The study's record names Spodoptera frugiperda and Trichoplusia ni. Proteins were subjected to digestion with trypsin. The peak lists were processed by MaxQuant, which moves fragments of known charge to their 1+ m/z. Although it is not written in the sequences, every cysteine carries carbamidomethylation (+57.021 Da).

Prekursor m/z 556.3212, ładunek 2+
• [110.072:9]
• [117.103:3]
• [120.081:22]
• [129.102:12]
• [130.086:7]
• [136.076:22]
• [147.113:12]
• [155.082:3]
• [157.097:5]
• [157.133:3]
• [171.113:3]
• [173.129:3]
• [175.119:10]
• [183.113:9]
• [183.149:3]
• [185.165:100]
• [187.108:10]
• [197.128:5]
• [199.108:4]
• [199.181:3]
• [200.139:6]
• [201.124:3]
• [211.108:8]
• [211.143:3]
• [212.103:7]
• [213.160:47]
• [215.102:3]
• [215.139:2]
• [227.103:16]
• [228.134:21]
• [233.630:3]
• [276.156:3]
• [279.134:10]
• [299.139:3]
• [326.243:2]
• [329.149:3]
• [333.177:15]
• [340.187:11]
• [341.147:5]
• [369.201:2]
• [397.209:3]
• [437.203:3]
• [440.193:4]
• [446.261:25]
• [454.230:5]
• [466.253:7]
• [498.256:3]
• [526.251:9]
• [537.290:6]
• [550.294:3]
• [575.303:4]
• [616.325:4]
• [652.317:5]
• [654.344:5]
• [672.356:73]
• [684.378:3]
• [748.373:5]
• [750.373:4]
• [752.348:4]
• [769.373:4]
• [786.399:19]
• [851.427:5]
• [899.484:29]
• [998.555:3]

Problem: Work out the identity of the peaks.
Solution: 185.165: a2, 672.356: y6, 213.160: b2, 899.484: y8, 446.261: y4, 228.134: int LN, 786.399: y7, 227.103: int PE, 333.177: y3, 129.102: y1-H2O, 147.113: y1, 340.187: int PEL, 526.251: int PELGE, 212.103: int NP, 130.086: y1-NH3, 200.139: int LN-CO, 454.230: int LNPE, 341.147: int NPE, 654.344: y6-H2O, 199.108: int PE-CO, 575.303: y5, 769.373: y7-NH3, 998.555: y9, 397.209: int PELG, 171.113: int LG, 276.156: y2, 326.243: b3

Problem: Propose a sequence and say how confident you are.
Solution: {"LVLNPELGEK": "99%"}

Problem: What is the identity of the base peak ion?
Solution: The ion at m/z 185.165 is a2, corresponding to the first 2 residues (LV), charge 1+, minus CO.

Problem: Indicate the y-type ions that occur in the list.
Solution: y1, y2, y3, y4, y5, y6, y7, y8 and y9.

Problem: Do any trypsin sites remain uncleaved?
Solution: Zero missed sites.